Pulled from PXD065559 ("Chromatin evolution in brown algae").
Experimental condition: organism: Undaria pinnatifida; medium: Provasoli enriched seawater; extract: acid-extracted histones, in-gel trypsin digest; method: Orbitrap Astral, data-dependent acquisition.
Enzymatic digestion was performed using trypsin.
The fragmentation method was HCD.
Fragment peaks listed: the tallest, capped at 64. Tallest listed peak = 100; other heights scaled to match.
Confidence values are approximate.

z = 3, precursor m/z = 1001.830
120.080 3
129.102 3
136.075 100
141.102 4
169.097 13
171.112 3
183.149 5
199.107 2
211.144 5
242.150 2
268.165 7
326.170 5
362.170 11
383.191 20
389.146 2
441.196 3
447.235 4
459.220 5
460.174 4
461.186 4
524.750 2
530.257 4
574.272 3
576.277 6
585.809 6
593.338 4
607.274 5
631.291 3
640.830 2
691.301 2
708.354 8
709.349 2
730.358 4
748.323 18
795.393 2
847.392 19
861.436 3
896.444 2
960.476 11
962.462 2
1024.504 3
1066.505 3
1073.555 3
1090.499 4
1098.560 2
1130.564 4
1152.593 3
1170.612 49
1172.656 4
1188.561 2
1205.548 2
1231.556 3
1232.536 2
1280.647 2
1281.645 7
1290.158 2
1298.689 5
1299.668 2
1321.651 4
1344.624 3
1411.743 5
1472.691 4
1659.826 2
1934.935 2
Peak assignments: 447.235: y3 +HYK | 576.277: y4 +E | 691.301: y5 +D | 748.323: y6 +G | 847.392: y7 +V | 960.476: y8 +I | 1073.555: y9 +L | 1170.612: y10 +P | 585.809: y10++ | 1298.689: y11 +Q | 1411.743: y12 +L | 1659.826: y14 +TM[Oxidation] | 1934.935: y17 +STS | 1130.564: y20++ +PLD | 1321.651: y24++ | 199.107: b2 +[Formyl]-GI | 362.170: b3 +Y | 459.220: b4 +P | 530.257: b5 +A | 1344.624: b13 | 129.102: y1-H2O | 1152.593: y10-H2O | 1280.647: y11-H2O | 1281.645: y11-NH3 | 640.830: y11-H2O++ | 1098.560: y20-CH4SO++ | 171.112: a2 | 141.102: int. PA-CO | 169.097: int. PA | 183.149: int. PL-CO | 211.144: int. PL | 242.150: int. LQ | 268.165: int. PAV | 326.170: int. DPL | 383.191: int. PAVD | 441.196: int. DPLD | 136.075: imm(Y)
Rank 1: [Formyl]-GIYPAVDPLDSTSTM[Oxidation]LQPLIVGDEHYK
Match probability: 90%
Next best: none
Formula: C134H207N31O45S
Bonds covered: 17 of 26
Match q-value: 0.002
Order not fixed by the main ion series: G1-I2, V6-D7, P8-D10, S11-S13, T14-M15, H25-K27